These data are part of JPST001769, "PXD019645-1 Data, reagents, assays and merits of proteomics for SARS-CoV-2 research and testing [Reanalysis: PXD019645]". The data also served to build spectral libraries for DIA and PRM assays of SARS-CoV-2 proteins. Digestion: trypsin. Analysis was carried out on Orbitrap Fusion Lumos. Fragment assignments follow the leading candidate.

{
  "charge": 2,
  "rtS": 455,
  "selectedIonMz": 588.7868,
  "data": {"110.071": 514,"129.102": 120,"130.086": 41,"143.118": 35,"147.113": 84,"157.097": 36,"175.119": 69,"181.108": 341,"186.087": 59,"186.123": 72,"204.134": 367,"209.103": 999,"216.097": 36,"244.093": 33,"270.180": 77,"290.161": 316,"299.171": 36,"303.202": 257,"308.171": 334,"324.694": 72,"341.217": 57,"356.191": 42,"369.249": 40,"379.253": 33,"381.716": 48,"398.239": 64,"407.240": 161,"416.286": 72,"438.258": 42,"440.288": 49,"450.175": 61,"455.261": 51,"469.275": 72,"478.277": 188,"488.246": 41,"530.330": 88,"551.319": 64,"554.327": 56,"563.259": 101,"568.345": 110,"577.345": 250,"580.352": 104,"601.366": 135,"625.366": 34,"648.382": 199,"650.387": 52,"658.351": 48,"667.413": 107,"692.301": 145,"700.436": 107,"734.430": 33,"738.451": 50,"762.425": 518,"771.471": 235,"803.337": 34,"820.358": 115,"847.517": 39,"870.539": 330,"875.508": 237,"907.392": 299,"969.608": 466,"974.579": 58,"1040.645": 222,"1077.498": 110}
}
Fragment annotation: 907.392: y_7+ | 692.301: y_5+ | 129.102: a_2+ | 820.358: y_6+ | 1077.498: y_9+ | 563.259: y_4+ | 270.180: b_3+ | 175.119: y_1+ | 450.175: y_3+ | 157.097: b_2+ | 803.337: y_6-NH3+
Best match: VGLSQELC(cam)DR [good, 90%]
Elemental formula: C47H81N15O18S
Monoisotopic mass: 1175.5605 Da
Precursor mass error: -1.2 ppm
Intensity explained: 13%
Cleavages seen: 8 of 9
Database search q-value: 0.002
Stretches of unproven order: C8-D9